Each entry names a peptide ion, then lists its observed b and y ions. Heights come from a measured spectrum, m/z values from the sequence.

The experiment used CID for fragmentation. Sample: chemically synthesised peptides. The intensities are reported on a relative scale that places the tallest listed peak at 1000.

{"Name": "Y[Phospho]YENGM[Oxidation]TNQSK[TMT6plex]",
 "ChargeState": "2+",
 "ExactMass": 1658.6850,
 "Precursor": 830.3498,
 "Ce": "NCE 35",
 "mass_to_charge": [376.276,407.100,463.308,477.250,505.761,536.143,562.782,591.366,627.303,650.186,705.409,707.207,708.835,806.457,854.243,953.492,955.290,1010.514,1069.333,1124.557,1197.392,1253.599,1284.424],
 "rel": [910,580,1000,30,70,120,330,700,560,250,680,280,210,710,210,190,170,790,150,540,240,30,190],
 "ann": ["y1","b2","y2","y6++","y7++","b3","y8++","y3","y9++","b4","y4","b5","y10++","y5","b6","y6","b7","y7","b8","y8","b9","y9","b10"]}

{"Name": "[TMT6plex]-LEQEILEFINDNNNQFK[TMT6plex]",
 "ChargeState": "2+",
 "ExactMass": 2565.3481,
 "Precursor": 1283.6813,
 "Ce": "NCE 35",
 "mass_to_charge": [376.276,472.297,523.344,600.355,651.403,668.346,729.398,765.446,842.482,862.944,879.489,919.486,955.566,984.007,993.531,1048.036,1084.609,1108.558,1222.601,1231.677,1335.685,1344.761,1458.804,1482.754,1573.831,1611.797,1687.874,1724.880,1801.917,1837.965,1915.960,1967.007],
 "rel": [60,190,140,180,80,10,620,70,680,20,50,20,540,10,800,20,1000,280,910,650,210,540,130,380,530,290,40,350,80,120,90,30],
 "ann": ["y1","b2","y2","b3","y3","y9++","b4","y4","b5","y12++","y5","y13++","b6","y14++","y6","y15++","b7","y7","y8","b8","y9","b9","b10","y10","b11","y11","b12","y12","b13","y13","b14","y14"]}

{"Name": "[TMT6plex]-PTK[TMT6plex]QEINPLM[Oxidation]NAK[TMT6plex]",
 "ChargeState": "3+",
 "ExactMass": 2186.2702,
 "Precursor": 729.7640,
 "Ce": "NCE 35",
 "mass_to_charge": [376.276,447.313,459.768,521.818,561.356,578.361,635.382,683.908,701.882,708.391,740.450,813.968,870.990,880.511,906.508,918.528,1032.571,1145.655,1155.714,1269.757],
 "rel": [40,20,50,90,40,80,180,40,20,1000,40,20,30,30,20,40,20,10,10,40],
 "ann": ["y1","y2","y6++","b5++","y3","b6++","b7++","b8++","y10++","y4","b9++","b10++","b11++","y11++","b12++","y6","y7","y8","b6","b7"]}

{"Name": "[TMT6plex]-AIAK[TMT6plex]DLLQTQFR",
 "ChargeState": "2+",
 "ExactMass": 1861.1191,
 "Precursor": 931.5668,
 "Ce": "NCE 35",
 "mass_to_charge": [301.207,414.291,450.246,485.328,551.294,592.394,656.424,679.352,689.406,706.948,724.925,770.977,781.467,792.436,842.586,844.511,905.520,957.613,1020.547,1070.697,1183.781,1311.840,1377.805,1412.888,1448.842,1540.946,1561.926,1688.015],
 "rel": [90,70,40,40,70,40,100,80,60,80,60,180,150,130,230,270,1000,930,160,110,120,120,70,30,210,70,40,170],
 "ann": ["b1","b2","y3","b3","y4","b7++","b8++","y5","y9++","b9++","y10++","b10++","y11++","y6","b4","b11++","y7","b5","y8","b6","b7","b8","y9","b9","y10","b10","y11","b11"]}

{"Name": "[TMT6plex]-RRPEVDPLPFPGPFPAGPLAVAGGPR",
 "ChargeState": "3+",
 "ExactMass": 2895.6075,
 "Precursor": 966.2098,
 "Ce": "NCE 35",
 "mass_to_charge": [329.193,370.724,384.738,386.271,434.272,447.761,457.252,483.280,491.785,531.806,542.372,556.320,596.854,627.357,639.425,645.380,653.867,682.378,718.914,730.904,740.441,767.441,768.468,795.951,804.438,837.494,844.478,852.965,867.536,894.516,909.507,918.012,982.563,1002.057,1030.568,1062.605,1079.616,1129.602,1178.128,1192.700,1209.674,1220.689,1256.207,1284.718,1289.753,1306.727,1313.229,1361.755,1363.748,1436.821,1460.801,1607.869,1704.922,1915.059],
 "rel": [10,30,60,20,40,30,20,170,1000,40,30,20,30,10,20,20,10,30,50,200,20,20,20,30,40,40,20,190,30,60,70,50,160,20,20,190,10,30,30,30,20,20,30,30,30,50,30,30,30,20,150,10,20,350],
 "ann": ["y3","y8++","b4++","b1","b5++","y10++","y5","y11++","b6++","y12++","b2","y6","b8++","y7","b3","b9++","y14++","y15++","b10++","y16++","y8","b11++","b4","b12++","y17++","y9","b13++","y18++","b5","y10","y19++","b14++","b6","b16++","b17++","y12","b7","y23++","y24++","b8","y13","b21++","b22++","b23++","b9","y14","b24++","b25++","y15","b10","y16","y17","y18","y20"]}

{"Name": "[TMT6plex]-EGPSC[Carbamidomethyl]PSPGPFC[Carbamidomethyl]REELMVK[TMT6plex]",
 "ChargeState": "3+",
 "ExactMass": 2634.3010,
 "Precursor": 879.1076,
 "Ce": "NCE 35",
 "mass_to_charge": [359.213,360.238,376.276,416.234,475.344,489.281,513.287,567.331,600.319,606.385,647.346,719.469,720.881,760.350,769.407,797.918,829.884,846.444,848.511,857.402,889.960,894.406,938.487,944.435,958.927,977.554,1015.469,1018.502,1041.487,1062.018,1080.989,1098.509,1110.544,1130.524,1133.655,1139.055,1195.562,1293.686,1342.630,1502.661,1537.807,1691.881,1875.966],
 "rel": [200,20,310,90,130,40,30,60,90,170,60,270,110,310,120,60,180,580,400,450,40,100,570,410,400,140,140,110,20,90,180,120,300,360,10,1000,70,20,40,20,20,30,20],
 "ann": ["b1","y4++","y1","b2","y2","y6++","b3","y7++","b4","y3","y8++","y4","y9++","b5","y10++","y11++","b13++","y12++","y5","b6","y13++","b14++","y14++","b7","b15++","y6","b16++","y15++","b8","y16++","b17++","b9","y17++","b18++","y7","y18++","b10","y8","b11","b12","y10","y12","y14"]}

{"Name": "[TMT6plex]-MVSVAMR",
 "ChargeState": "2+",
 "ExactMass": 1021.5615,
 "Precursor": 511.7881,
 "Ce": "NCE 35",
 "mass_to_charge": [175.119,306.159,361.211,377.197,460.279,476.265,547.311,563.297,646.380,662.365,717.417,848.457],
 "rel": [260,30,260,40,150,50,180,200,400,370,1000,360],
 "ann": ["y1","y2","b1","y3","b2","y4","b3","y5","b4","y6","b5","b6"]}

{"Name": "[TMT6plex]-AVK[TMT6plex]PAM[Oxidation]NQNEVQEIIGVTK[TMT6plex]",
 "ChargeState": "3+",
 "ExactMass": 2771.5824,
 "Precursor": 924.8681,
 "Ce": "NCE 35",
 "mass_to_charge": [301.207,376.276,379.270,400.276,477.323,576.392,593.855,633.413,657.884,714.905,746.497,757.534,779.427,828.961,859.581,892.990,925.624,957.511,988.624,1008.535,1014.053,1070.595,1072.659,1099.106,1116.683,1148.640,1186.702,1199.164,1215.751,1236.698,1344.794,1458.837,1656.914],
 "rel": [25,150,50,50,425,200,25,1000,75,100,800,225,275,300,250,400,50,675,200,75,775,575,25,275,350,200,50,175,125,50,25,25,50],
 "ann": ["b1","y1","b3++","b2","y2","y3","b7++","y4","b8++","b9++","y5","b3","b10++","b11++","y6","b12++","b5","b13++","y7","y16++","b14++","b15++","b6","b16++","y8","b17++","b7","b18++","y9","y18++","y10","y11","b11"]}

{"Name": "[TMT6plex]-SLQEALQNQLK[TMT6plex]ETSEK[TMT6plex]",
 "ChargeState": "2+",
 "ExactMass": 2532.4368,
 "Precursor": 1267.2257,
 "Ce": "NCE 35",
 "mass_to_charge": [376.276,430.286,505.318,558.345,592.350,687.387,693.398,710.924,758.425,767.946,822.441,831.975,856.509,871.509,888.517,921.030,924.036,971.554,988.557,999.567,1015.070,1052.586,1079.591,1109.128,1113.610,1179.698,1241.669,1292.783,1354.753,1420.841,1534.884,1662.943,1712.011,1776.027,1841.053,1847.064,1942.101,1976.106],
 "rel": [286,143,114,314,200,657,486,29,657,114,371,114,114,486,286,171,657,229,171,743,86,257,543,257,428,1000,400,428,343,286,857,514,486,486,543,571,171,171],
 "ann": ["y1","b2","y2","b3","y3","b4","y4","y8++","b5","y9++","y5","y10++","b11++","b6","y11++","b12++","y12++","b13++","y13++","b7","b14++","y14++","b15++","y15++","b8","y6","b9","y7","b10","y8","y9","y10","b11","y11","b12","y12","b13","y13"]}

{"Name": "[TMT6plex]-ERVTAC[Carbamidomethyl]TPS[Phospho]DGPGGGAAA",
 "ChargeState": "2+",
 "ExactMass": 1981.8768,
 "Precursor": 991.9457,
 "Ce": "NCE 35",
 "mass_to_charge": [289.151,359.213,500.246,515.314,557.268,614.382,656.302,672.295,713.815,715.430,742.326,786.467,812.843,819.363,839.293,847.874,876.385,911.903,936.346,946.498,947.422,1037.394,1047.545,1144.598,1197.424,1268.461,1311.597,1426.624,1468.577,1483.645,1624.678],
 "rel": [10,20,120,50,1000,70,30,110,60,100,80,160,40,50,170,90,120,350,490,250,420,50,580,20,40,50,50,610,30,20,10],
 "ann": ["y4","b1","y7","b2","y8","b3","b9++","y9","b10++","b4","b11++","b5","y17++","b13++","y10","b14++","b15++","b16++","y11","b6","b17++","y12","b7","b8","y13","y14","b9","b10","y16","b11","y17"]}

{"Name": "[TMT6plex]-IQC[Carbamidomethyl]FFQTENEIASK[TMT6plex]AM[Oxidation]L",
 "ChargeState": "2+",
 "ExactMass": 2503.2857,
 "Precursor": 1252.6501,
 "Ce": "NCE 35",
 "mass_to_charge": [778.412,794.464,865.501,925.480,978.586,1053.539,1078.067,1113.585,1154.587,1187.103,1283.629,1397.672,1451.761,1526.715,1579.820,1639.799,1710.836,1726.888],
 "rel": [222,111,222,222,111,333,778,1000,444,556,222,111,222,333,111,333,333,111],
 "ann": ["b4","y5","y6","b5","y7","b6","b14++","b15++","b7","b16++","b8","b9","y11","b10","y12","b11","b12","y13"]}

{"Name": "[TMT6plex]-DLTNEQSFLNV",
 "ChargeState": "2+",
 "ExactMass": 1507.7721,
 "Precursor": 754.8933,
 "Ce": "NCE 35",
 "mass_to_charge": [232.129,345.197,458.281,492.282,559.329,579.314,673.372,707.372,802.414,930.473,950.458,1017.505,1051.505,1164.589,1277.657],
 "rel": [217,261,87,435,174,217,261,130,348,826,43,826,87,783,1000],
 "ann": ["y2","b1","b2","y4","b3","y5","b4","y6","b5","b6","y8","b7","y9","y10","b9"]}

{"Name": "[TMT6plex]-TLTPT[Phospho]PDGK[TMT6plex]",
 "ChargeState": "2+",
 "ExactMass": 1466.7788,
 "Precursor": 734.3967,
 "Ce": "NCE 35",
 "mass_to_charge": [331.218,376.276,413.699,433.297,444.302,462.225,512.749,545.350,548.324,569.291,642.402,645.377,823.416,826.391,923.444,1024.491,1035.496,1092.518],
 "rel": [40,380,10,560,110,30,50,490,10,10,20,1000,100,90,190,30,220,30],
 "ann": ["b1","y1","y5++","y2","b2","y6++","y7++","b3","y3","y8++","b4","y4","b5","y5","y6","y7","b7","b8"]}